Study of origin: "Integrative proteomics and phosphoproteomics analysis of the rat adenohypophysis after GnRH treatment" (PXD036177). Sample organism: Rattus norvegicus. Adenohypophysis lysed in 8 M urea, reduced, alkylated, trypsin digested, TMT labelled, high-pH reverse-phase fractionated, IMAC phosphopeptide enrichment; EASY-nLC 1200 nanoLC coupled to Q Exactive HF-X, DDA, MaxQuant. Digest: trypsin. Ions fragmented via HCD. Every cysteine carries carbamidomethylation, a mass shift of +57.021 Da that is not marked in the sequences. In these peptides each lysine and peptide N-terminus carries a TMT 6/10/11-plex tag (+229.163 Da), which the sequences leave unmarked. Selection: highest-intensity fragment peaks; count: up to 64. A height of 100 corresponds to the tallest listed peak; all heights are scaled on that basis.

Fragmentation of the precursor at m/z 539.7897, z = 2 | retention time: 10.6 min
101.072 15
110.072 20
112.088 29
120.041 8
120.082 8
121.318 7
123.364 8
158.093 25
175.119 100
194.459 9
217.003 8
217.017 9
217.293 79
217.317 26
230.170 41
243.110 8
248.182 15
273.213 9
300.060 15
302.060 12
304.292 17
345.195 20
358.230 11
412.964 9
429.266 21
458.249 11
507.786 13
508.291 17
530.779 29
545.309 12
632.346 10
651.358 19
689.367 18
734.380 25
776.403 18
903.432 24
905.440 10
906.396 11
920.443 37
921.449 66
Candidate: DSLSGSQR [98%]
Chemical formula: C40[13C]4H76N13[15N]O17
Calculated monoisotopic mass: 1077.5617 Da
Share of listed intensity explained: 40%
Bonds covered: 6 of 7
Source protein: Hamartin (Tsc1, Q9Z136)
Protein positions: 510-517
What each peak is: 101.072 Q immonium, 112.088 R-NH3 immonium, 158.093 y(1)-NH3, 175.119 y(1), 230.170 cleaved tag, 345.195 b(1), 530.779 precursor-H2O++, 545.309 b(3), 632.346 b(4), 689.367 b(5), 734.380 y(7), 776.403 b(6)